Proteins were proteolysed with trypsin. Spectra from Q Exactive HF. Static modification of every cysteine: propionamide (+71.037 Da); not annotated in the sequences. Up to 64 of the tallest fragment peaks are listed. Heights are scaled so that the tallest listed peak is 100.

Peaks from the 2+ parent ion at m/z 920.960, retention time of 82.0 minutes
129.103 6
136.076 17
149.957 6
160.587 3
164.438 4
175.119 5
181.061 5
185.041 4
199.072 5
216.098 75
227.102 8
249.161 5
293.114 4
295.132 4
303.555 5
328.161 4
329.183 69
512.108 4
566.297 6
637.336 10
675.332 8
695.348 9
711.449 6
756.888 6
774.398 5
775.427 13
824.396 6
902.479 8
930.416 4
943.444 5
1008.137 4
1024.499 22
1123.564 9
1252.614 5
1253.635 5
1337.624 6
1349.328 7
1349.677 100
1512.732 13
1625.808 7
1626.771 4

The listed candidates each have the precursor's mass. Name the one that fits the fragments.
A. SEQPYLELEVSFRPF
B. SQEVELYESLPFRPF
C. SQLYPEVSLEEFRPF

SQLYPEVSLEEFRPF, listed as C. Counting the matched b and y ions gives 1 for A, 2 for B and 11 for C.

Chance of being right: 99%
Peak assignments:
  695.348 y5
  824.396 y6
  1024.499 y8
  1123.564 y9
  1252.614 y10
  1349.677 y11
  675.332 y11²⁺
  1512.732 y12
  1625.808 y13
  216.098 b2
  329.183 b3
  199.072 b2-NH3
  227.102 int PE
  136.076 imm Y